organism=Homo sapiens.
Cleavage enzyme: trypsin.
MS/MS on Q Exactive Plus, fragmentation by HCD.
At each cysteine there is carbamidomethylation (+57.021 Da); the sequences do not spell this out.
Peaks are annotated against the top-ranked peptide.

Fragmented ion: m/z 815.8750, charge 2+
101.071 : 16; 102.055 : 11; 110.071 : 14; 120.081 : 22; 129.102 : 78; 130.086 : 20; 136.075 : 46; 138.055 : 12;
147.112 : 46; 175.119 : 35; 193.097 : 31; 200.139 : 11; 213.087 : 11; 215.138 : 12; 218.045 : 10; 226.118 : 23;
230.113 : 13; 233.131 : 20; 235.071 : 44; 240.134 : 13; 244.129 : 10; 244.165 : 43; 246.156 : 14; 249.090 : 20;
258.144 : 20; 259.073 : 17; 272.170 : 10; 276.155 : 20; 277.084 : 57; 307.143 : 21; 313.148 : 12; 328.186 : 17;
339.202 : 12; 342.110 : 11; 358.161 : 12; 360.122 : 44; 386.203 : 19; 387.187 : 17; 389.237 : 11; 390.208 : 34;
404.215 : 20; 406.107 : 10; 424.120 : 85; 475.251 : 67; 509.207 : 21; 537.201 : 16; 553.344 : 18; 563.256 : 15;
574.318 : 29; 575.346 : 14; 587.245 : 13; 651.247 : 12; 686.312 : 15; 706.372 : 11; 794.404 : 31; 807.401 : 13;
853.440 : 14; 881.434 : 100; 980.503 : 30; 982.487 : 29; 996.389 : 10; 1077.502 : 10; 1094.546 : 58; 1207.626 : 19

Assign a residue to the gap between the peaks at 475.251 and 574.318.
They sit 99.067 apart, and that matches valine (V) (residue mass 99.068).

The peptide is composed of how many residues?
A total of 14 residues.

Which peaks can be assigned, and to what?
147.112 y1, 276.155 y2, 404.215 y3, 475.251 y4, 574.318 y5, 794.404 y7, 881.434 y8, 980.503 y9, 1094.546 y10, 1207.626 y11, 277.084 b2, 424.120 b3, 537.201 b4, 651.247 b5, 129.102 y1-H2O, 130.086 y1-NH3, 258.144 y2-H2O, 386.203 y3-H2O, 387.187 y3-NH3, 213.087 b2-CH4SO, 259.073 b2-H2O, 360.122 b3-CH4SO, 406.107 b3-H2O, 587.245 b5-CH4SO, 686.312 b6-CH4SO, 249.090 a2, 509.207 a4, 226.118 internal-VSG-H2O, 244.129 internal-VSG, 101.071 Imm-Q, 102.055 Imm-E, 136.075 Imm-Y

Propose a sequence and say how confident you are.
M[+15.9949]EM[+15.9949]INVSGYVAQEK - firm

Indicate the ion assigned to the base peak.
m/z 881.434 is due to y8, that is, the last 8 residues (SGYVAQEK), charge 1+.

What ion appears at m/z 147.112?
The signal at m/z 147.112 corresponds to y1, namely the last residue (K), charge 1+.

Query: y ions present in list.
y1, y2, y3, y4, y5, y7, y8, y9, y10 and y11.